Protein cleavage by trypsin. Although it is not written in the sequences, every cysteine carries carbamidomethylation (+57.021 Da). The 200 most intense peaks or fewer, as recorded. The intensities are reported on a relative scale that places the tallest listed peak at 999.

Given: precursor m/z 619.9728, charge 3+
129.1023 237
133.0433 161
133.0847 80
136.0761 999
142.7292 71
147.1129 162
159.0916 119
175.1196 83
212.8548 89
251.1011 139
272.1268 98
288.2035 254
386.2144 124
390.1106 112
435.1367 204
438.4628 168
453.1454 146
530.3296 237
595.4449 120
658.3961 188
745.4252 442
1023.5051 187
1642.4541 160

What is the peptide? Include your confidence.
EYCLLGVDYSQIELR
Certainty: high

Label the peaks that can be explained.
136.0761 = imm(Y), 745.4252 = y6, 288.2035 = y2, 530.3296 = y4, 435.1367 = b3-H2O, 658.3961 = y5, 1023.5051 = y8, 133.0433 = imm(C(cam)), 453.1454 = b3, 251.1011 = int YS, 272.1268 = int GVD, 175.1196 = y1

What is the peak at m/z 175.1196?
The ion y1 accounts for m/z 175.1196: the last residue (R), charge 1+.

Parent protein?
DNA polymerase I (polA, P56105, Helicobacter pylori), residues 664 to 678.

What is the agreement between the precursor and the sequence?
The computed m/z is 619.9732; the error is therefore -0.7 ppm.

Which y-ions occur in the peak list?
y1, y2, y4, y5, y6 and y8.